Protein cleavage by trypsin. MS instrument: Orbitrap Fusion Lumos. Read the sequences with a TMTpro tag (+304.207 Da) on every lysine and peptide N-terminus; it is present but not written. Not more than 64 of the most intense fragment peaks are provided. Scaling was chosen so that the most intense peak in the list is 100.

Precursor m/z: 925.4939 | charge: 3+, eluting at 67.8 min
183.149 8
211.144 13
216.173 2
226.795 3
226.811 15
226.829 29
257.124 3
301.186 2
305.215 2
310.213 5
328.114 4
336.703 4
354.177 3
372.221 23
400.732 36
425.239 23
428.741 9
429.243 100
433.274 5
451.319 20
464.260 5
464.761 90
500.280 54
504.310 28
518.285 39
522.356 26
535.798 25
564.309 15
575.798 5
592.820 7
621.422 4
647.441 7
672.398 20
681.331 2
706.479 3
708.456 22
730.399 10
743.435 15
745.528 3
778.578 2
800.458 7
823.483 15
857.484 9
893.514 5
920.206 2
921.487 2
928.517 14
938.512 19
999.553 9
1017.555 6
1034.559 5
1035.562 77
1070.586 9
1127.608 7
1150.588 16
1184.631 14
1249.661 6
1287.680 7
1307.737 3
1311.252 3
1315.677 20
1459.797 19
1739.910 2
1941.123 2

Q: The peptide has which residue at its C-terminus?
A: K (lysine).

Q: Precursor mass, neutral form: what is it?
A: In daltons, 2773.460, from (m/z − 1.00728) × 3.

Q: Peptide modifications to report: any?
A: Yes, modified as follows: deamidation on N20.

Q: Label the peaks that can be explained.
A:
int. PL-CO	183.149
int. PL	211.144
int. AAGG	257.124
tag ion	305.215
int. PLV	310.213
int. DPN[+0.9840]	328.114
int. PAAGG	354.177
int. PLVD	425.239
b2	433.274
y1	451.319
b3	504.310
y7++	518.285
y2	522.356
y8++	575.798
y3	621.422
b5	672.398
y4	708.456
y11++	730.399
b6	743.435
b7	800.458
y5	823.483
b8	857.484
y6-NH3	921.487
b9	928.517
y6	938.512
b10	999.553
y7-H2O	1017.555
y7	1035.562
b11	1070.586
b12	1127.608
y8	1150.588
b13	1184.631
y9	1249.661
a14	1287.680
b14	1315.677
y11	1459.797
b18	1739.910

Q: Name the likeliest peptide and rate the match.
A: GAAPAAGGAAAGGMPLVDPN[+0.9840]DSVAK [99%]

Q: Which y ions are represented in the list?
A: y1, y2, y3, y4, y5, y6, y7, y8, y9 and y11.

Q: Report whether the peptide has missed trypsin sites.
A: No, none.